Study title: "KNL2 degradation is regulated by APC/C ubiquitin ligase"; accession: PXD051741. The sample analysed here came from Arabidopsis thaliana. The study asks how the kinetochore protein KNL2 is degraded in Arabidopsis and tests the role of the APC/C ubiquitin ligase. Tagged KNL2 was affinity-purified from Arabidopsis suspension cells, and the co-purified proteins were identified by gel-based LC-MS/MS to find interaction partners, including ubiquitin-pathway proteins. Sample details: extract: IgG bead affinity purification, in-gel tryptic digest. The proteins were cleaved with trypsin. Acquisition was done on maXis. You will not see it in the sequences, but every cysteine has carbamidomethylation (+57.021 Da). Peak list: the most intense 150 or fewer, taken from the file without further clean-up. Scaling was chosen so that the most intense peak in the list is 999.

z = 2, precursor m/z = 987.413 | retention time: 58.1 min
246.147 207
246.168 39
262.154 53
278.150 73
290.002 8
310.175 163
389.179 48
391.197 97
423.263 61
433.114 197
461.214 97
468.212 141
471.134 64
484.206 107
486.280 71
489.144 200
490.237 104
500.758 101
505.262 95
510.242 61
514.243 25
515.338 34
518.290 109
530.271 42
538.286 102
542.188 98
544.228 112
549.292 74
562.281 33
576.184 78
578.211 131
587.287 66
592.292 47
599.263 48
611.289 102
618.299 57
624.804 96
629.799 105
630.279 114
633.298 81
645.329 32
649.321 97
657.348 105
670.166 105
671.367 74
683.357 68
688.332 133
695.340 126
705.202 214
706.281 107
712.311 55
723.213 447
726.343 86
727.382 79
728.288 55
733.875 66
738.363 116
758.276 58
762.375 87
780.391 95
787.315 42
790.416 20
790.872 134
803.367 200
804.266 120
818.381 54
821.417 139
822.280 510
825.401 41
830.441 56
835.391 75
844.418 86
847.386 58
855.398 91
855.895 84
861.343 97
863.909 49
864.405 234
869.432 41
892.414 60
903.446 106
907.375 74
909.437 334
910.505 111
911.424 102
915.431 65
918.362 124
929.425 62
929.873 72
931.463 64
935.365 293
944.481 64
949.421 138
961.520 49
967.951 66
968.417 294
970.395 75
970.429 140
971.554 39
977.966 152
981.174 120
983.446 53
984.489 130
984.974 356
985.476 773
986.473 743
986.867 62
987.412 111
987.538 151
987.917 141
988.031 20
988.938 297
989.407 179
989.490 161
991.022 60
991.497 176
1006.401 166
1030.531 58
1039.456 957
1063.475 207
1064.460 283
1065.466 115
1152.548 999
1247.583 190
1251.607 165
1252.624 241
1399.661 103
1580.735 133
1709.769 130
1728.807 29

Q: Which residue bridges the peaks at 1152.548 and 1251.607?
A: Spacing 99.059 -> valine (V), residue mass 99.068.

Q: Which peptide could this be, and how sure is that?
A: DEDESM(ox)VLADDAEDLYK
Est. probability: 99%

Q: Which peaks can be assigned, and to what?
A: y2 at 310.18, y3 at 423.26, y4 at 538.29, y6 at 738.36, y8 at 968.42, y9 at 1039.46, y10 at 1152.55, y11 at 1251.61, b4 at 489.14, b6 at 723.21, b7 at 822.28, b8 at 935.37, b9 at 1006.40, y5-H2O at 649.32, b4-H2O at 471.13, b6-H2O at 705.20, b7-H2O at 804.27, a8 at 907.38, parent^2 at 987.41, parent^2 M+1 at 987.92